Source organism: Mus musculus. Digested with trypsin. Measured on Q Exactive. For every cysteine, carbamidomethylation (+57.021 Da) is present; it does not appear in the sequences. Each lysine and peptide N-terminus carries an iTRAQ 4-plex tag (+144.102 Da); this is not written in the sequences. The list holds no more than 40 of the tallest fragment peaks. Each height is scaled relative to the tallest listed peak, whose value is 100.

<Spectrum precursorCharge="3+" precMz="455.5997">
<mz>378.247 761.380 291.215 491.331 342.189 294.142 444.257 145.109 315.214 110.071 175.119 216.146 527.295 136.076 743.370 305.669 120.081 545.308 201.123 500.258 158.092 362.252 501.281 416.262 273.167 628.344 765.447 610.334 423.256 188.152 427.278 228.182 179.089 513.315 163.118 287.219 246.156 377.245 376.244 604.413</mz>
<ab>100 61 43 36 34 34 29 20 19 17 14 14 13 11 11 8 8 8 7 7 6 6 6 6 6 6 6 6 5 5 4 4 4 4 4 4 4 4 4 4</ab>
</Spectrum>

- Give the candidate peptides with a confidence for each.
  AVETTDIISK (99%)

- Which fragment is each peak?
  145.109,intact tag
188.152,a1
201.123,int IS
216.146,b1
287.219,a2
291.215,y1
315.214,b2
378.247,y2
416.262,a3
444.257,b3
491.331,y3
527.295,b4-18
545.308,b4
604.413,y4
628.344,b5-18
743.370,b6-18
761.380,b6

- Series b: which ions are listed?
  b1, b2, b3, b4 and b6.

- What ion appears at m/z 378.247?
  That's y2 at m/z 378.247, in other words the last 2 residues (SK), charge 1+.

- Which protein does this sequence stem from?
  Serine/threonine-protein phosphatase PGAM5, mitochondrial (Pgam5, Q8BX10), residues 152 to 161.